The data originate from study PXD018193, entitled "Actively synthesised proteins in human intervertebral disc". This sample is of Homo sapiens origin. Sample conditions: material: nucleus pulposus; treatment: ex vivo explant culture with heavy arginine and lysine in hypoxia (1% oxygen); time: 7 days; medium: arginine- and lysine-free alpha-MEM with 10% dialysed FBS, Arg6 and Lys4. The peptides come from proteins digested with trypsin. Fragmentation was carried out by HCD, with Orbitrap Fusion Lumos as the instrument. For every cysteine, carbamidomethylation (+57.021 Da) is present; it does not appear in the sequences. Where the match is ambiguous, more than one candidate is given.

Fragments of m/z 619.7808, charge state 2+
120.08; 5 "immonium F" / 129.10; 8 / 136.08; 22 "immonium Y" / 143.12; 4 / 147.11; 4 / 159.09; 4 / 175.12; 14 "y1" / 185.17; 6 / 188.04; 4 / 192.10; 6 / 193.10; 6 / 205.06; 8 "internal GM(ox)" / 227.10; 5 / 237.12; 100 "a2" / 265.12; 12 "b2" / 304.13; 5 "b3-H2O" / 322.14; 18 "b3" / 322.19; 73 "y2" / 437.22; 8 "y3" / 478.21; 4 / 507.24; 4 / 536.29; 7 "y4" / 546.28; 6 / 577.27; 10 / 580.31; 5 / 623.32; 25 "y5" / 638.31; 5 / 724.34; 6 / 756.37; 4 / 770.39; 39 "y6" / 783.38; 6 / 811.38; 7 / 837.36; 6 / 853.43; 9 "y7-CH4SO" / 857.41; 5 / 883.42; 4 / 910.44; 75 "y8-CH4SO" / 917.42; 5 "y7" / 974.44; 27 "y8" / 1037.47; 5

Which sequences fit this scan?
TYGM(ox)FSVDFR
Posterior probability: 99%
Also possible: none in contention
Probably mixed in: RFGSEFSPELQASFQK, charge 3, m/z 619.98; its peaks: y1 (147.11); b5 (577.27); y5 (580.31); b6 (724.34); b7 (811.38); b9 (1037.47)